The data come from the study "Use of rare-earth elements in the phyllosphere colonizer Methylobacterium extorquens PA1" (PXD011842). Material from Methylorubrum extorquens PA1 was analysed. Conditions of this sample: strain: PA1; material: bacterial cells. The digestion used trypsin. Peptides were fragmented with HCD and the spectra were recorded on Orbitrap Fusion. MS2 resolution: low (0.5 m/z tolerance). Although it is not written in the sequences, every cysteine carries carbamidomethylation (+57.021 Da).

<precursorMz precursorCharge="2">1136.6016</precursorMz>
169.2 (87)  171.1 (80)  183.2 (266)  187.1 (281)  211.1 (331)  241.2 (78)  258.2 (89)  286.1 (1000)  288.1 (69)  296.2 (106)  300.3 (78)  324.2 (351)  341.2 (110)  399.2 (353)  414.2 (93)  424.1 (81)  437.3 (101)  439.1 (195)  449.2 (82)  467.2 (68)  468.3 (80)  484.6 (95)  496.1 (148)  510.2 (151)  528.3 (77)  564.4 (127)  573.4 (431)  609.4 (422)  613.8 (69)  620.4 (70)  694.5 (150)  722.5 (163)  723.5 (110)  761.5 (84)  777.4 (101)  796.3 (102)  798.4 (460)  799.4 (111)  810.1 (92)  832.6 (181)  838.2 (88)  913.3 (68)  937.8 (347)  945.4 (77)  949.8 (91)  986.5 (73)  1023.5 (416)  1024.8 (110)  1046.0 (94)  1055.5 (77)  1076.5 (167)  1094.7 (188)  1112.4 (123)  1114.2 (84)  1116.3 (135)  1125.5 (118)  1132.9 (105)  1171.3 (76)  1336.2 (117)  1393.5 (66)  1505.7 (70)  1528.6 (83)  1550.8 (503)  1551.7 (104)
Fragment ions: y5 at 573.4; y8 at 798.4; y10 at 1023.5; y11 at 1094.7; y15 at 1550.8; y16^2 at 832.6; y18^2 at 937.8; b2 at 187.1; b3 at 286.1; b4 at 399.2; b5 at 496.1; b6 at 609.4; b7 at 722.5; y11-H2O at 1076.5; a3 at 258.2; a5 at 468.3; a7 at 694.5; y8 isotope at 799.4; y15 isotope at 1551.7
Proposed peptide: DAVLPILPETEAPQPGAPGPFR - 0.90
Molecular formula: C104H162N26O31 | Theoretical neutral mass: 2271.1899 Da | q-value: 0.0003 | Protein: Methyltransferase type 11 (Mchl_1159, B7KPG4) | Organism: Methylorubrum extorquens | Residues the ladder does not order: D1-A2, P8-E11, P13-Q14, P15-A17, P18-R22